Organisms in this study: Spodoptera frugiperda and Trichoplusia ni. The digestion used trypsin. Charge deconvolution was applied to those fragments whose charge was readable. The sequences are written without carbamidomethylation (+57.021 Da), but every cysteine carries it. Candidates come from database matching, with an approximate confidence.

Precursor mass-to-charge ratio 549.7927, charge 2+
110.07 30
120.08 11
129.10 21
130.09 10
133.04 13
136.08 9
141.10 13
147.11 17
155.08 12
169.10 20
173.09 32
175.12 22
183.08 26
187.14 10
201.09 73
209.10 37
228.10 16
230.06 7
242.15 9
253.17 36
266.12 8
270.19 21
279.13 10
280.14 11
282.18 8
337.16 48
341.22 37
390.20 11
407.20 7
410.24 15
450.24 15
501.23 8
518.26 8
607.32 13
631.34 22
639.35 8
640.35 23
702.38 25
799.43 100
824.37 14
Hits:
- EAVPALQNEK, near certain, 99%
PTMs: none
Elemental formula: C47H79N13O17
Monoisotopic mass: 1097.5717 Da
Error: -0.8 ppm
Explained intensity: 45%
Backbone bonds with an ion: 7 of 9
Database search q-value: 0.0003
Protein match: Protein max (LOC118275464, A0A9R0EPV5)
Taxon: Spodoptera frugiperda
Order not fixed by the main ion series: E1-A2, N8-E9
Ions assigned: y1 = 147.11; y3 = 390.20; y4 = 518.26; y5 = 631.34; y6 = 702.38; y7 = 799.43; b2 = 201.09; y1-H2O = 129.10; y1-NH3 = 130.09; y4-NH3 = 501.23; b2-H2O = 183.08; a2 = 173.09; internal PAL = 282.18; internal PALQ = 410.24